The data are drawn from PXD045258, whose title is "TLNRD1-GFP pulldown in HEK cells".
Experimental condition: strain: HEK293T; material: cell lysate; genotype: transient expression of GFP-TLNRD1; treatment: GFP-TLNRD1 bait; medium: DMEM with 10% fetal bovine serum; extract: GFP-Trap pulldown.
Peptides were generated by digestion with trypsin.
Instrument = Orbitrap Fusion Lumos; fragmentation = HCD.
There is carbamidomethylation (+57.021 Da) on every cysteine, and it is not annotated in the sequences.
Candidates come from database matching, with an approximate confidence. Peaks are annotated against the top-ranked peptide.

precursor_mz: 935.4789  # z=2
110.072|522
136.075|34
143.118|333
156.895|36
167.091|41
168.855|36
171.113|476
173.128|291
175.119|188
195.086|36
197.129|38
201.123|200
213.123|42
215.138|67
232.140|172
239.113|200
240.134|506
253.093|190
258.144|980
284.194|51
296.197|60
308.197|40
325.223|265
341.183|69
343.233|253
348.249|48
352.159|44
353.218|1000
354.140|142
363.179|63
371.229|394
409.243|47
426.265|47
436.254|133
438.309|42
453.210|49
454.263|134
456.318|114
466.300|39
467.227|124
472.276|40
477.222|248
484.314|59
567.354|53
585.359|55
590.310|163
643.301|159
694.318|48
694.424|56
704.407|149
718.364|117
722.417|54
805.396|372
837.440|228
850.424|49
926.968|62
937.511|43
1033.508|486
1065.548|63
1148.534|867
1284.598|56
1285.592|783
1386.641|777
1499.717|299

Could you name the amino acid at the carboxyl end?
Arginine [R].

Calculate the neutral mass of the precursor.
Subtract 1.00728 from the m/z and multiply the result by 2: 1868.943 Da.

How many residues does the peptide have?
Length: 17 residues.

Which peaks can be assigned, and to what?
mz,ion
175.119,y1+
232.140,y2+
363.179,y3+
477.222,y4+
590.310,y5+
718.364,y6+
805.396,y7+
1033.508,y9+
1148.534,y10+
1285.592,y11+
643.301,y11++
1386.641,y12+
1499.717,y13+
850.424,y15++
171.113,b2+
258.144,b3+
371.229,b4+
484.314,b5+
585.359,b6+
722.417,b7+
837.440,b8+
1065.548,b10+
240.134,b3-H2O+
353.218,b4-H2O+
466.300,b5-H2O+
567.354,b6-H2O+
704.407,b7-H2O+
143.118,a2+
343.233,a4+
456.318,a5+
694.424,a7+
926.968,prec-NH3++
173.128,internal-LS-CO
197.129,internal-LT-H2O
201.123,internal-LS
215.138,internal-LT
239.113,internal-TH
253.093,internal-HD
352.159,internal-HDV
354.140,internal-THD
453.210,internal-THDV
467.227,internal-LTHD
110.072,imm. H

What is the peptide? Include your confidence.
GLSILTHDVQ(+0.98)SQLNMGR
Conf.: fairly confident, 95%

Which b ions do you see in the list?
b2, b3, b4, b5, b6, b7, b8 and b10.

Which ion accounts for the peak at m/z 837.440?
m/z 837.440 is due to b8+, that is, the first 8 residues (GLSILTHD), charge 1+.

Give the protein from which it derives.
Talin rod domain-containing protein 1 (TLNRD1, Q9H1K6), residues 88 to 104.